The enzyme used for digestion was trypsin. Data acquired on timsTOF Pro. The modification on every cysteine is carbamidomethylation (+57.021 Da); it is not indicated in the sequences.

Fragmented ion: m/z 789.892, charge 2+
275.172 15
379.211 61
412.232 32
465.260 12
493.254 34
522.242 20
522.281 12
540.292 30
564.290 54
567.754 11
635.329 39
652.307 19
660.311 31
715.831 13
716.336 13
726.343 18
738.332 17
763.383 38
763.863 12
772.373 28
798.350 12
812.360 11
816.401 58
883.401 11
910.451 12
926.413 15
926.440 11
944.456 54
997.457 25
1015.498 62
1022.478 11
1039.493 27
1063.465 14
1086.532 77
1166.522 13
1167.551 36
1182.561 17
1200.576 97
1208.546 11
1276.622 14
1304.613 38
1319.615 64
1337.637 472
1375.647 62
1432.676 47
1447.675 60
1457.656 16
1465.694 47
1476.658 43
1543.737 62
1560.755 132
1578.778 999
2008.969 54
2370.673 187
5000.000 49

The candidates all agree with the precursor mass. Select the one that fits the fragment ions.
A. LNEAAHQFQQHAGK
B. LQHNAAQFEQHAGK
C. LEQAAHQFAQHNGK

(B)

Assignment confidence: 99%
Annotation:
y3: 275.17
y4: 412.23
y5: 540.29
y7: 816.40
y8: 944.46
y9: 1015.50
y10: 1086.53
y11: 1200.58
y12: 1337.64
y13: 1465.69
b3: 379.21
b4: 493.25
b5: 564.29
b6: 635.33
b7: 763.38
b8: 910.45
b9: 1039.49
b10: 1167.55
b11: 1304.61
b12: 1375.65
b13: 1432.68
y6-17: 652.31
y8-18: 926.44
y11-18: 1182.56
y12-18: 1319.62
y12-18^2: 660.31
y13-18: 1447.68
b9-17: 1022.48
a4: 465.26
a11: 1276.62
prec: 1578.78